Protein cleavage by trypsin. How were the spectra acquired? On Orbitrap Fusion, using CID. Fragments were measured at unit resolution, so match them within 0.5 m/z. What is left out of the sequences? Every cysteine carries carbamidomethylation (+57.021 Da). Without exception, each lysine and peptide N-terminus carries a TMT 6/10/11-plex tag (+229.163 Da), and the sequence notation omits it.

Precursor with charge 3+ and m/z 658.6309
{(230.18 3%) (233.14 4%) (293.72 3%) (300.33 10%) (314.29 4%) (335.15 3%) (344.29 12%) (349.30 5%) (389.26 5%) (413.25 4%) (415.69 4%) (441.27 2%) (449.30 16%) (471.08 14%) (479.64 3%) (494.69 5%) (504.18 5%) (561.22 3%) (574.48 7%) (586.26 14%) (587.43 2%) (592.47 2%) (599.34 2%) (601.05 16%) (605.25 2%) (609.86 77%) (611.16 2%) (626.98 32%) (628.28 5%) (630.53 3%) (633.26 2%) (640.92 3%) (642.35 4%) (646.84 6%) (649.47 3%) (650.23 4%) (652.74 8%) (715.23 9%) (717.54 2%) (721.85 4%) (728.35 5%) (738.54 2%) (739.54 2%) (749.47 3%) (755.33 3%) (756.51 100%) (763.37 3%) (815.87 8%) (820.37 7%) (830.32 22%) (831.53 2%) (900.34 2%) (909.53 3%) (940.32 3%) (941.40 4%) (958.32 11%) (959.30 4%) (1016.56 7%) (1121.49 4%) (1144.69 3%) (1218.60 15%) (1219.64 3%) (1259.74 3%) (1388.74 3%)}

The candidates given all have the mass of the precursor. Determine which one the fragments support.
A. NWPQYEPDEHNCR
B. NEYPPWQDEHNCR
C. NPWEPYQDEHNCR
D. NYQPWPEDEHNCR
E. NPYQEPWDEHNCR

Option C: NPWEPYQDEHNCR. The number of matched b and y ions is 19 for A, 18 for B, 25 for C, 16 for D and 18 for E.

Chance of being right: 99%
What each peak is: {"y4^2": 293.72, "y2": 335.15, "b1": 344.29, "a2": 413.25, "y6^2": 415.69, "b2": 441.27, "y3": 449.30, "y7-18^2 or y7-17^2": 471.08, "y7^2": 479.64, "y8^2": 561.22, "y4": 586.26, "y4+i": 587.43, "a3": 599.34, "y9-18^2": 601.05, "y9^2": 609.86, "b8^2": 630.53, "y5": 715.23, "b4": 756.51, "b10^2": 763.37, "y12^2": 815.87, "b11^2": 820.37, "y6": 830.32, "b12^2": 900.34, "y7": 958.32, "y7+i": 959.30, "b6": 1016.56, "y8": 1121.49, "b7": 1144.69, "y9": 1218.60, "y9+i": 1219.64, "b8": 1259.74, "b9": 1388.74}